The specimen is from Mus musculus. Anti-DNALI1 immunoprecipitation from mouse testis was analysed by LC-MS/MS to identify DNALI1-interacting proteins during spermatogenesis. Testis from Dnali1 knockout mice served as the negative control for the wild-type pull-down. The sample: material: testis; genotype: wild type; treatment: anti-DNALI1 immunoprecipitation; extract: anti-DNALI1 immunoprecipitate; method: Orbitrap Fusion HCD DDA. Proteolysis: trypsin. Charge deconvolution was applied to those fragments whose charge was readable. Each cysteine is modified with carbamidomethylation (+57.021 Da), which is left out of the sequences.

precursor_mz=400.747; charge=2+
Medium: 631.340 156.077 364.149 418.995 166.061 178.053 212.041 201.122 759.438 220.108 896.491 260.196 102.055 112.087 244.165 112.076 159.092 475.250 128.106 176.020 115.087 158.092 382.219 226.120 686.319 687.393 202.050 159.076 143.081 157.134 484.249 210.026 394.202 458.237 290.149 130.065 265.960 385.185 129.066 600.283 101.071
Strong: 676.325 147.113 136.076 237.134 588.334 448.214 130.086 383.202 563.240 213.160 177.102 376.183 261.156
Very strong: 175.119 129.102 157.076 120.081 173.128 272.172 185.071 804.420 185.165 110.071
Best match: IVLDVNK
Match confidence: 0.65
Could also be: VIDLVNK (prob. 0.20)
More than one sequence is compatible with the scan.
Measured neutral mass: 799.479 Da
Peak labels (top candidate):
y1-18: 129.102
y1-17: 130.086
y1: 147.113
a2: 185.165
b2: 213.160
y2: 261.156
y4: 475.250
y5: 588.334